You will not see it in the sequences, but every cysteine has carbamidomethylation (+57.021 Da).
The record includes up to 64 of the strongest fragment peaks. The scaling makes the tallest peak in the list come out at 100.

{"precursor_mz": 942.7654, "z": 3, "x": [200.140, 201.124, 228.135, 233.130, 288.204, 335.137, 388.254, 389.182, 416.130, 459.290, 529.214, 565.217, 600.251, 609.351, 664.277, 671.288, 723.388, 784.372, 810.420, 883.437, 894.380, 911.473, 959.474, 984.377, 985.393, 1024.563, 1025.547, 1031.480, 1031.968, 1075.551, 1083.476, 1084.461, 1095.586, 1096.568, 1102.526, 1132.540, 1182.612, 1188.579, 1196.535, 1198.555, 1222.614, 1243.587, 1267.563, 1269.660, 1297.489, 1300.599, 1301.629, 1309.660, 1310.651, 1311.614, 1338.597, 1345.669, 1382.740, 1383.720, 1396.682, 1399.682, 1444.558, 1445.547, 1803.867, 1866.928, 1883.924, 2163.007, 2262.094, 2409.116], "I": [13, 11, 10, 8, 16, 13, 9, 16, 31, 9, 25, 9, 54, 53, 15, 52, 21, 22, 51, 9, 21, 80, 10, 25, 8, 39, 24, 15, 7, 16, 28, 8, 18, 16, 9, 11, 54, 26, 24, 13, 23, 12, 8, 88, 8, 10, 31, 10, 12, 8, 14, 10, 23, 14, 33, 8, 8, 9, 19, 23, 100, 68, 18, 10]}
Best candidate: LSGCM[Oxidation]VTEEGCGFLSSALTSNPSHLR 99%
PTMs: oxidation on M5 | Chemical formula: C116H188N34O42S3 | Explained intensity: 46% | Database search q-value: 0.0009 | Neutral mass: 2825.274 Da | Order taken from the database: L1-S2, G3-C4, G10-G12, P22-H24, L25-R26
Assignments:
1269.660 → y12+
911.473 → y8+
2163.007 → y20+
1182.612 → y11+
609.351 → y5+
810.420 → y7+
1024.563 → y9+
1196.535 → y22-NH3++
1382.740 → y13+
894.380 → b8+
723.388 → y6+
1803.867 → y17+
2262.094 → y21+
1095.586 → y10+
288.204 → y2+
664.277 → b6+
1031.480 → y19++
201.124 → b2+
2409.116 → y22+
565.217 → b5+
1297.489 → b12+
1444.558 → b13+

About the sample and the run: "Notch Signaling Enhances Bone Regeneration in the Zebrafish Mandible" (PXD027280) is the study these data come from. The specimen is from Danio rerio. The study asks how Notch signaling affects bone regeneration after mandibular injury in zebrafish, using pharmacological Notch inhibition and conditional transgenic Notch stimulation. Proteomics of the regenerating mandible tissue was used to examine how Notch shapes the metabolic landscape of the callus. Conditions of this sample: material: regenerating mandible tissue. The digesting enzyme was trypsin. These spectra were measured on Q Exactive HF. The software merged each recognised isotope cluster into one peak at charge 1.